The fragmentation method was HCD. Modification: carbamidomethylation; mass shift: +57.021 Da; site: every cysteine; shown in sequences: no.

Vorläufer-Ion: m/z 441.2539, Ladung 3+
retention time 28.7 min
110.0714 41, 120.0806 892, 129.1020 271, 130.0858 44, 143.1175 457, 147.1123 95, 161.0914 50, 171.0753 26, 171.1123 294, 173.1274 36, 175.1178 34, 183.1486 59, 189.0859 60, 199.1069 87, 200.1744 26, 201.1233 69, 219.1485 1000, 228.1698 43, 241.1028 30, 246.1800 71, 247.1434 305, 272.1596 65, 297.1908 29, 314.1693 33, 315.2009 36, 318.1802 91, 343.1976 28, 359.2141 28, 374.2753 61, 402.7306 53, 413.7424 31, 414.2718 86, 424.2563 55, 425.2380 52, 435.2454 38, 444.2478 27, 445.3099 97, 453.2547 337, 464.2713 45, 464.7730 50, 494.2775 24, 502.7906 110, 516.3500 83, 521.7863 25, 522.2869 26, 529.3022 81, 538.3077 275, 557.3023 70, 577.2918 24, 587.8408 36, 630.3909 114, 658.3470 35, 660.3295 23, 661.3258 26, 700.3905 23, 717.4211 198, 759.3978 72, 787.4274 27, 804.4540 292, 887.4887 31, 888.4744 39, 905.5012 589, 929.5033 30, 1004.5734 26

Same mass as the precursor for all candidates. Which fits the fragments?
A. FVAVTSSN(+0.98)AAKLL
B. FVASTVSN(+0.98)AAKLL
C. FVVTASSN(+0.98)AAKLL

The answer is A.

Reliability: 90%
Fragment ions: 120.08 Imm-F; 201.12 VT internal; 219.15 a2; 247.14 b2; 318.18 b3; 359.21 y7++; 402.73 y8++; 444.25 y9-H2O++; 453.25 y9++; 494.28 y10-NH3++; 502.79 y10++; 529.30 y11-H2O++; 538.31 y11++; 587.84 y12++; 630.39 y6; 700.39 y7-NH3; 717.42 y7; 787.43 y8-NH3; 804.45 y8; 887.49 y9-H2O; 888.47 y9-NH3; 905.50 y9; 1004.57 y10